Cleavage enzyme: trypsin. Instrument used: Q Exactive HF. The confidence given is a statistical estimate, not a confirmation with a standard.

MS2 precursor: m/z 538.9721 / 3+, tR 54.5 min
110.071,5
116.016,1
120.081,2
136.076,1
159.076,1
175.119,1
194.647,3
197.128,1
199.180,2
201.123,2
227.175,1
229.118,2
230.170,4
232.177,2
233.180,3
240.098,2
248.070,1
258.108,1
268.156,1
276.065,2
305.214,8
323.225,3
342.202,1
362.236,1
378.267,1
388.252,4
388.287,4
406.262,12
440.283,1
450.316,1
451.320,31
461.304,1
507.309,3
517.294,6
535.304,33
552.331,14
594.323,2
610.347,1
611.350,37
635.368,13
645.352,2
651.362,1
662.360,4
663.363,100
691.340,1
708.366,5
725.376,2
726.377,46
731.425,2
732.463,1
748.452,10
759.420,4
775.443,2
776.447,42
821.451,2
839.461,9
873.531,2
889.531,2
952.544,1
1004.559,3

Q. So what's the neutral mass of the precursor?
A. In daltons, 1613.894, from (m/z − 1.00728) × 3.

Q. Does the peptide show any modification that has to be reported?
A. Affirmative: a TMTpro tag on the N-terminus, carbamidomethylation on C7 and a TMTpro tag on K8.

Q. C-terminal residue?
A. Lysine (K).

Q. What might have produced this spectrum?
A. (tmtpro)-TEQLLDC(cam)K(tmtpro) (confidence 0.99)

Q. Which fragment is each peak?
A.
internal LL-CO	199.180
internal LD-CO	201.123
internal LL	227.175
internal LD	229.118
internal EQ-H2O	240.098
internal DC(cam)-CO	248.070
internal EQ	258.108
internal DC(cam)	276.065
tag ion	305.214
internal LLD	342.202
a1+	378.267
b1+	406.262
y1+	451.320
a2+	507.309
b2-H2O+	517.294
b2+	535.304
y2-NH3+	594.323
y2+	611.350
a3+	635.368
b3-H2O+	645.352
b3+	663.363
y3-H2O+	708.366
y3+	726.377
a4+	748.452
b4-NH3+	759.420
b4+	776.447
y4-H2O+	821.451
y4+	839.461
b5+	889.531
y5+	952.544
b6+	1004.559

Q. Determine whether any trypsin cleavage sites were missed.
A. Zero missed sites.

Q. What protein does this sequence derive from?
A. Coiled coil domain containing 88A (Ccdc88a, A0ABK0LW68), residues 271 to 278.